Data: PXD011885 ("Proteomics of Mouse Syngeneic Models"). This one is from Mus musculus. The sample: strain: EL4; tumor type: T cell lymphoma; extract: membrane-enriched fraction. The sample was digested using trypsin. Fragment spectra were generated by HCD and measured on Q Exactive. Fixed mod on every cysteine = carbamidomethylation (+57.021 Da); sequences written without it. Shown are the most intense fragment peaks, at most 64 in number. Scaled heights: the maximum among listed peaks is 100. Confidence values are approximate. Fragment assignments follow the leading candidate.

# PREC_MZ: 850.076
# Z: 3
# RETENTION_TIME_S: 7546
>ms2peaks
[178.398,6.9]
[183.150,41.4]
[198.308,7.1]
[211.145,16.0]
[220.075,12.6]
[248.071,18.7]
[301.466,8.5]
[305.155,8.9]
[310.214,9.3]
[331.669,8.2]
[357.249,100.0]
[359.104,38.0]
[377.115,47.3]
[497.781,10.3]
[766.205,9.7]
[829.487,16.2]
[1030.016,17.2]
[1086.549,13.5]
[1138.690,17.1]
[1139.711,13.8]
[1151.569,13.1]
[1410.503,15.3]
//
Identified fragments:
183.150: PI-CO internal
211.145: PI internal
220.075: a2+
248.071: b2+
310.214: PIV internal
357.249: y3+
359.104: b3-H2O+
377.115: b3+
829.487: y7+
1030.016: y18++
1086.549: y19++
1138.690: y10+
1410.503: b12+
Proposed sequence: CSEICGSNHSFMPIVLEMVPLK
Confidence: 90%
Mods: only the fixed ones
Formula: C110H178N28O33S4
Matched intensity: 81%
Neutral mass: 2547.206 Da
Residues whose order the peaks leave open: C1-S2, C5-M12, P13-V15, L16-V19, P20-K22